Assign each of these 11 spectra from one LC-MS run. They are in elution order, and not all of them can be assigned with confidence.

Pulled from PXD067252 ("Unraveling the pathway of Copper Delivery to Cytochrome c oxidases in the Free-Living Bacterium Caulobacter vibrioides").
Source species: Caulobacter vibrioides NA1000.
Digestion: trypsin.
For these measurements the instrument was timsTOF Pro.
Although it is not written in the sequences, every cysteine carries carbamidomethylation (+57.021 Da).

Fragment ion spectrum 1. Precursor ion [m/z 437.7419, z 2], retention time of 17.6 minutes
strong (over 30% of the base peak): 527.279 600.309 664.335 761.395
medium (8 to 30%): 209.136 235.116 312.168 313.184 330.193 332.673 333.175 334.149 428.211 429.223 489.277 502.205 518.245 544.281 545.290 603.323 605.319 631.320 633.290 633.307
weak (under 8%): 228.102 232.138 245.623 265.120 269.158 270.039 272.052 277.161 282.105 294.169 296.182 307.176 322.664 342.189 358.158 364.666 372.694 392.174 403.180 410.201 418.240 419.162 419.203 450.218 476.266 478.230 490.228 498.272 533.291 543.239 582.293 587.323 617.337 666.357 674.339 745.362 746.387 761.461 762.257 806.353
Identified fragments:
313.18  y3
428.21  y4
527.28  y5
664.34  y6
332.67  y6++
761.40  y7
631.32  b6
410.20  y4-H2O
372.69  y7-NH3++
330.19  b3-H2O
544.28  b5-H2O
603.32  a6
429.22  p-NH3++
235.12  int PH
282.11  int DS(-h2o)P
Proposed sequence: IPHVDS(-h2o)PK 0.50; alternatively IPHVD(-h2o)SPK 0.40

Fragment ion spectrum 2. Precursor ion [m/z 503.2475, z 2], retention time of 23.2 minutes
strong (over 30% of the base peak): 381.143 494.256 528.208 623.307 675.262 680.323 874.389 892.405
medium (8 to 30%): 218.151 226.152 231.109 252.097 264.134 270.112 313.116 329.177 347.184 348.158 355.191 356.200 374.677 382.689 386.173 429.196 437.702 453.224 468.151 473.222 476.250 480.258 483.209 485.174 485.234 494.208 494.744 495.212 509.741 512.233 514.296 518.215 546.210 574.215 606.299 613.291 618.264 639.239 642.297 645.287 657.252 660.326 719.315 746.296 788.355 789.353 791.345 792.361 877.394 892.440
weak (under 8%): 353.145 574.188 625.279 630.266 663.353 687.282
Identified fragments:
218.15  y2
494.26  y4
623.31  y5
680.32  y6
892.41  y8
512.23  b5
788.36  b7
329.18  y3-H2O
476.25  y4-H2O
874.39  y8-H2O
437.70  y8-H2O++
494.74  p-NH3++
348.16  int FEA
789.35  b7 13C
Proposed sequence: LET(-h2o)GEFEAK 0.60; alternatively LE(-h2o)TGEFEAK 0.25

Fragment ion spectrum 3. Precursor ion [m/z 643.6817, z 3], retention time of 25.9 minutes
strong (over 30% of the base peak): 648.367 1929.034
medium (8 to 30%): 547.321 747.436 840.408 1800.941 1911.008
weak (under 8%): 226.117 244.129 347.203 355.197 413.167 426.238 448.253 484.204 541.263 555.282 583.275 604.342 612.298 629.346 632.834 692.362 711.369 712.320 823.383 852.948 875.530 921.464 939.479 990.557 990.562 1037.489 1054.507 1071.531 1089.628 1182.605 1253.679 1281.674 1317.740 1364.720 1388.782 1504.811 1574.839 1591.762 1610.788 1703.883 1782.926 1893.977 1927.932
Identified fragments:
347.20  y3
448.25  y4
547.32  y5
648.37  y6
747.44  y7
875.53  y8
990.56  y9
1089.63  y10
1317.74  y12
1388.78  y13
1574.84  y15
1703.88  y16
1800.94  y17
355.20  b3
426.24  b4
541.26  b5
612.30  b6
711.37  b7
840.41  b8
939.48  b9
1054.51  b10
1182.61  b11
1281.67  b12
1782.93  y17-H2O
823.38  b8-NH3
921.46  b9-H2O
1037.49  b10-NH3
1364.72  b13-H2O
1253.68  a12
1929.03  p
244.13  int DK
413.17  int PEAD
484.20  int PEADA
583.28  int PEADAV
Proposed sequence: KPEADAVEVDKVTVTATR 0.99

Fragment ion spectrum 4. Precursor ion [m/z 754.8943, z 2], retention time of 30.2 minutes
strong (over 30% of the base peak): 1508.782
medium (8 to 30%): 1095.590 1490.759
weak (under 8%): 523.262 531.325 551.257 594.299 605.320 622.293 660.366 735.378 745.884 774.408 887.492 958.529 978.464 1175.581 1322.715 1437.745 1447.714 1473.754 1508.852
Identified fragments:
531.33  y5
660.37  y6
774.41  y7
887.49  y8
958.53  y9
1095.59  y10
605.32  y11++
1322.72  y12
1437.75  y13
551.26  b5
622.29  b6
735.38  b7
978.46  b9
523.26  a5
594.30  a6
745.88  p-H2O++
1508.78  p
Proposed sequence: ADLNHALNESVAVR 0.99

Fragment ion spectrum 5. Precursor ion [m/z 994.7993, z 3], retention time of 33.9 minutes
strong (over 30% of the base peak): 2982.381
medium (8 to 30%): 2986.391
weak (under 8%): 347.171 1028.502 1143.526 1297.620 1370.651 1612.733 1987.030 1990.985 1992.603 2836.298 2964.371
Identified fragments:
1028.50  y9
1143.53  y10
1370.65  y13
347.17  b3
1612.73  b16
2836.30  b28
2982.38  p
Proposed sequence: FAQAGGHINTDAIDNSAGVDSSDHEVNIK 0.60; alternatively another sequence or form 0.40

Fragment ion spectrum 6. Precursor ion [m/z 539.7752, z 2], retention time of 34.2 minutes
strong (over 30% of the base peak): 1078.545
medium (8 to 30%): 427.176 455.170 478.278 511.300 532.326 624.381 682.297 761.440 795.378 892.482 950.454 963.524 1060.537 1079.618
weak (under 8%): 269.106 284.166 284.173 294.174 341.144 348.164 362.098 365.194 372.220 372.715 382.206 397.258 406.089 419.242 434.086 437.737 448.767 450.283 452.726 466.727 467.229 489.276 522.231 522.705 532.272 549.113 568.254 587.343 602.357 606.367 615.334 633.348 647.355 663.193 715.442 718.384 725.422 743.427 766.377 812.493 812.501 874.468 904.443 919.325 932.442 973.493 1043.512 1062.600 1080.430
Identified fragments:
284.17  y2
397.26  y3
511.30  y4
624.38  y5
761.44  y6
892.48  y7
963.52  y8
455.17  b4
568.25  b5
682.30  b6
795.38  b7
932.44  b8
466.73  b8++
372.72  y6-NH3++
427.18  a4
904.44  a8
1078.55  p
365.19  int HIN
478.28  int HINL
Proposed sequence: DAMHINLHK 0.99

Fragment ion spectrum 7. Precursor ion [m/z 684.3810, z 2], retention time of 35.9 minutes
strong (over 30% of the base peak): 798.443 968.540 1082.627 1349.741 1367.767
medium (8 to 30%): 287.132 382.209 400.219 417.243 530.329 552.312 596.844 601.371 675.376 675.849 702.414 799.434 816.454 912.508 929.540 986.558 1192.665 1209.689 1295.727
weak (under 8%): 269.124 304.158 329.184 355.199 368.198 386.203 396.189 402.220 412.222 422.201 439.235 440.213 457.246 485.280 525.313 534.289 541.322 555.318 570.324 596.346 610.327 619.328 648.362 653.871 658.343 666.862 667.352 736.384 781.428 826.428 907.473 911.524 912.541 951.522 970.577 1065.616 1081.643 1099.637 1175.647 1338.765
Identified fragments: none made
Proposed sequence: unassigned

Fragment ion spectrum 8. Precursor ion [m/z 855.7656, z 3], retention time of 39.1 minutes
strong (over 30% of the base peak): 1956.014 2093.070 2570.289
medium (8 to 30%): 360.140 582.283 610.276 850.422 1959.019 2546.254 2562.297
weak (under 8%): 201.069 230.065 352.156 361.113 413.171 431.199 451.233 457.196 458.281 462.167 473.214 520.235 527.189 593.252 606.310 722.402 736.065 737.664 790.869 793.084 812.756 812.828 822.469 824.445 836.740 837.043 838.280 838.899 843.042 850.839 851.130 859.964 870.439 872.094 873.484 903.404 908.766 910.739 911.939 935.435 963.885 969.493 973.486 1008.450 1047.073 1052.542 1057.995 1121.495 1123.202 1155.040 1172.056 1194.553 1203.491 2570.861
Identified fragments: none made
Proposed sequence: none found

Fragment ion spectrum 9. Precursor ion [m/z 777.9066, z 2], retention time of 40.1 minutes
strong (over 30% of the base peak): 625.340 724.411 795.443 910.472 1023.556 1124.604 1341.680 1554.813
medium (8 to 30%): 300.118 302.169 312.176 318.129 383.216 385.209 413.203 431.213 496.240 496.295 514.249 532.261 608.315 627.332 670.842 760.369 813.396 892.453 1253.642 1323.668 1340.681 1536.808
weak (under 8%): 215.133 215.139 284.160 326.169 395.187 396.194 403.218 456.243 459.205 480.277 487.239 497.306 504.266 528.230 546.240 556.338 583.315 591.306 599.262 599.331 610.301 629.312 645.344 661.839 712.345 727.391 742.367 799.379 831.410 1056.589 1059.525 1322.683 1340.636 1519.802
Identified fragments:
312.18  y2
383.22  y3
496.30  y4
625.34  y5
724.41  y6
795.44  y7
910.47  y8
1023.56  y9
1124.60  y10
1253.64  y11
627.33  y11++
1340.68  y12
670.84  y12++
727.39  y13++
215.14  b2
302.17  b3
431.21  b4
532.26  b5
645.34  b6
760.37  b7
831.41  b8
1059.53  b10
608.32  y5-NH3
892.45  y8-H2O
1322.68  y12-H2O
1323.67  y12-NH3
661.84  y12-H2O++
284.16  b3-H2O
413.20  b4-H2O
514.25  b5-H2O
742.37  b7-H2O
813.40  b8-H2O
403.22  a4
504.27  a5
1554.81  p
300.12  int SET-H2O
318.13  int SET
459.21  int ETID
Proposed sequence: TLSETIDAVELAHR 0.99

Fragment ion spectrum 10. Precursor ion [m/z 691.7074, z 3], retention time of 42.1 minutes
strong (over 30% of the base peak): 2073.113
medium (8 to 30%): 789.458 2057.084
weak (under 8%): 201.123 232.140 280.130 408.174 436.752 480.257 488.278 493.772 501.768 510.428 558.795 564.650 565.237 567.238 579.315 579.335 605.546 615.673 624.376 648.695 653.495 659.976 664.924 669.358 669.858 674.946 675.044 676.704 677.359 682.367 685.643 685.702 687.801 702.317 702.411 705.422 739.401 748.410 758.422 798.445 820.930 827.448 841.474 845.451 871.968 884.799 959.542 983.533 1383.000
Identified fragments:
232.14  y2
480.26  y4
579.32  y5
789.46  y7
436.75  y8++
841.47  y15++
615.67  y16+++
758.42  b6
845.45  b7
983.53  y9-H2O
827.45  b7-H2O
201.12  a2
685.70  p-H2O+++
2073.11  p
Proposed sequence: DLYRPLSLNET(-h2o)PIVFTGR 0.35; alternatively another sequence or form 0.65

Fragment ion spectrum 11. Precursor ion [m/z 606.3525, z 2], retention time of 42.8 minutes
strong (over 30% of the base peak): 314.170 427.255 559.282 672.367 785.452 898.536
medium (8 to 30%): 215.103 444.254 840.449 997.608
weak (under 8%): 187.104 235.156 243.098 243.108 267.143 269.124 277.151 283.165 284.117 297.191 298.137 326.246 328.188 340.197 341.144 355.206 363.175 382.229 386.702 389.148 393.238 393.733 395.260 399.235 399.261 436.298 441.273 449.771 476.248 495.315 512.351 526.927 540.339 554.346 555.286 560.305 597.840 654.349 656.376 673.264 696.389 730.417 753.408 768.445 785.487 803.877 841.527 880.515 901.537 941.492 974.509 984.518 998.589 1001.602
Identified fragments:
444.25  y4
559.28  y5
672.37  y6
785.45  y7
898.54  y8
449.77  y8++
997.61  y9
215.10  b2
314.17  b3
427.26  b4
540.34  b5
768.45  b7
340.20  y3-NH3
399.26  a4
597.84  p-NH3++
326.25  int VIL
Proposed sequence: DVVILLDSVT(-h2o)R 0.70; alternatively DVVILLDS(-h2o)VTR 0.15; alternatively another sequence or form 0.15